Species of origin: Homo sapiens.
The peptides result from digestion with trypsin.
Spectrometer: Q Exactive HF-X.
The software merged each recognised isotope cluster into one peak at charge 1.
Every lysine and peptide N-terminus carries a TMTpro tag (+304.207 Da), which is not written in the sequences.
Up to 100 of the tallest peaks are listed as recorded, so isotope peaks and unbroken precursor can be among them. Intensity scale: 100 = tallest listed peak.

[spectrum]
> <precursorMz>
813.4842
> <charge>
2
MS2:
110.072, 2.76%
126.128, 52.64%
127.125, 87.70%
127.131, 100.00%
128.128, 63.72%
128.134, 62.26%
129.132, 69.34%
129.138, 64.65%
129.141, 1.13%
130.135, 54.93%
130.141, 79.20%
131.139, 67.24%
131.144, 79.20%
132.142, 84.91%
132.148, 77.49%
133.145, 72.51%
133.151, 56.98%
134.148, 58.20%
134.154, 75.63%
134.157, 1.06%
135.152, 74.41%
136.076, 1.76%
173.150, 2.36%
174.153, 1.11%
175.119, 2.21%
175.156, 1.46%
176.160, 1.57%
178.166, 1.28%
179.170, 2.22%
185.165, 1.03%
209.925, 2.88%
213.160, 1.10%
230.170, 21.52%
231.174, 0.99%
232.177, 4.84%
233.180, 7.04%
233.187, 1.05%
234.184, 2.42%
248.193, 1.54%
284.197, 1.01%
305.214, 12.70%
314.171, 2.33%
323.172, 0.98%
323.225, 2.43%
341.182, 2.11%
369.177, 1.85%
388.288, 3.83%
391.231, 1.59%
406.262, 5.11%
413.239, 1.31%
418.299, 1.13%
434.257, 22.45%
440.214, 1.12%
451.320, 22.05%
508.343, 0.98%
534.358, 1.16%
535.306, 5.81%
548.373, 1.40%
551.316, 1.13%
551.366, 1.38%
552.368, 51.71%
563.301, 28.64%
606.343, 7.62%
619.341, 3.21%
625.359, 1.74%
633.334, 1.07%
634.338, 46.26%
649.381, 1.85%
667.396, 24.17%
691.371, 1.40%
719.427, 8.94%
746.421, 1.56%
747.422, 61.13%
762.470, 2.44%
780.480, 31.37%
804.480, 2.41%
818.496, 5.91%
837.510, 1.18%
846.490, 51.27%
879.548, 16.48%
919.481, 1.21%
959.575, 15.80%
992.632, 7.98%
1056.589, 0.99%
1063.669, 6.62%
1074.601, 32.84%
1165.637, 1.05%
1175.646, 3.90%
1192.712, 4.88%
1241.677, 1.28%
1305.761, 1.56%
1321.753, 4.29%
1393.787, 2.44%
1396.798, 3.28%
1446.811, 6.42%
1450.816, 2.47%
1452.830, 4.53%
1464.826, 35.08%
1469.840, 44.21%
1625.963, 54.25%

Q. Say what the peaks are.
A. [(451.320, "y1"), (552.368, "y2"), (667.396, "y3"), (780.480, "y4"), (879.548, "y5"), (992.632, "y6"), (1063.669, "y7"), (1192.712, "y8"), (434.257, "b1"), (563.301, "b2"), (634.338, "b3"), (747.422, "b4"), (846.490, "b5"), (959.575, "b6"), (1074.601, "b7"), (1175.646, "b8"), (534.358, "y2-H2O"), (649.381, "y3-H2O"), (762.470, "y4-H2O"), (1056.589, "b7-H2O"), (406.262, "a1"), (535.306, "a2"), (606.343, "a3"), (719.427, "a4"), (818.496, "a5"), (804.480, "precursor-H2O^2"), (1625.963, "precursor"), (185.165, "int LV-CO"), (213.160, "int LV"), (284.197, "int ALV"), (314.171, "int EAL"), (413.239, "int EALV"), (305.214, "cleaved tag"), (126.128, "reporter"), (127.125, "reporter"), (127.131, "reporter"), (128.128, "reporter"), (128.134, "reporter"), (129.132, "reporter"), (129.138, "reporter"), (129.141, "reporter"), (130.135, "reporter"), (130.141, "reporter"), (131.139, "reporter"), (131.144, "reporter"), (132.142, "reporter"), (132.148, "reporter"), (133.145, "reporter"), (133.151, "reporter"), (134.148, "reporter"), (134.154, "reporter"), (134.157, "reporter"), (135.152, "reporter")]

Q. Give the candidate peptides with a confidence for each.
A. EEALVLDTK
Conf.: 99%

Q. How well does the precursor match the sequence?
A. The calculated m/z is 813.4839, so the error is +0.3 ppm.

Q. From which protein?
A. Protein unc-45 homolog B (UNC45B, Q8IWX7), residues 264 to 272.

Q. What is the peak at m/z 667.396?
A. It is y3 at m/z 667.396: the last 3 residues (DTK), charge 1+.